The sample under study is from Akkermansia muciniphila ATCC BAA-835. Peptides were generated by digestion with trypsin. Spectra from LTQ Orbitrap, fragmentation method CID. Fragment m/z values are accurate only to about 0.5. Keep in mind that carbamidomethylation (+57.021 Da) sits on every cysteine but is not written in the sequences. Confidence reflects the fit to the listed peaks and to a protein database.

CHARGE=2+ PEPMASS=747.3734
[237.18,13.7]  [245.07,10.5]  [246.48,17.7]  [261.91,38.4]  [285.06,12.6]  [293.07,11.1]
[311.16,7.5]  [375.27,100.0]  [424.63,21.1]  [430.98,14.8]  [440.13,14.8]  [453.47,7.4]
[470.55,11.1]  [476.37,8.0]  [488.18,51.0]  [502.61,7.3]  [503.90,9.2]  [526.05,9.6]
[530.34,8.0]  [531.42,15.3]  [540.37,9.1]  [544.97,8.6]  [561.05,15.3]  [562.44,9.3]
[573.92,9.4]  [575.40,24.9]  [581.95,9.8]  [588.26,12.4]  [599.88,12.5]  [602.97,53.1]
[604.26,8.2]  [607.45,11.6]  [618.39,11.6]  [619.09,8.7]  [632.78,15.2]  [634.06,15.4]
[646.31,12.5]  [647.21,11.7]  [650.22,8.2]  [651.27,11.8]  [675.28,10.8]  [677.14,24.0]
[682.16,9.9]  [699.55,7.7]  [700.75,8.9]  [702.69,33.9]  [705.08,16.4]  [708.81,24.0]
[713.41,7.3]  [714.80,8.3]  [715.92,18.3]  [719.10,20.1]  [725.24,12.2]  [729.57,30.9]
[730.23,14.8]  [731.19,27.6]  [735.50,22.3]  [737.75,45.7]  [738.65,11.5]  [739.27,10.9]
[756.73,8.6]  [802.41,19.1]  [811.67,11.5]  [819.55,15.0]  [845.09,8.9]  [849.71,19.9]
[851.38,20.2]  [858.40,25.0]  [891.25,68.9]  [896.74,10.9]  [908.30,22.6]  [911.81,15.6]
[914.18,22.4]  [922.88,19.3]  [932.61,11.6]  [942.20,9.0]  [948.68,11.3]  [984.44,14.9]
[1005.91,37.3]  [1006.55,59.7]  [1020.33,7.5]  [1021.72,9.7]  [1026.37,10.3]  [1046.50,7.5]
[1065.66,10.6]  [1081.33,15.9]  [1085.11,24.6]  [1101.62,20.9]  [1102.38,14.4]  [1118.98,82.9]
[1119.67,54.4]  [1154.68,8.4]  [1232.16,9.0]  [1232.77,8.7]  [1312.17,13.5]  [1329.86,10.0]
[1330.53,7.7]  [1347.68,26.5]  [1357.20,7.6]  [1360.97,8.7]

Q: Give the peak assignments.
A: 562.44 y5+ | 675.28 y6+ | 891.25 y8+ | 1006.55 y9+ | 503.90 y9++ | 1119.67 y10+ | 1232.77 y11+ | 261.91 b2+ | 375.27 b3+ | 488.18 b4+ | 932.61 b8+ | 1347.68 b12+ | 245.07 b2-NH3+ | 802.41 b7-NH3+ | 1046.50 b9-NH3+ | 1330.53 b12-NH3+

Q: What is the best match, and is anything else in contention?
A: M(ox)NILDESLMNAVK (99%)

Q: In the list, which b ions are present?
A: b2, b3, b4, b8 and b12.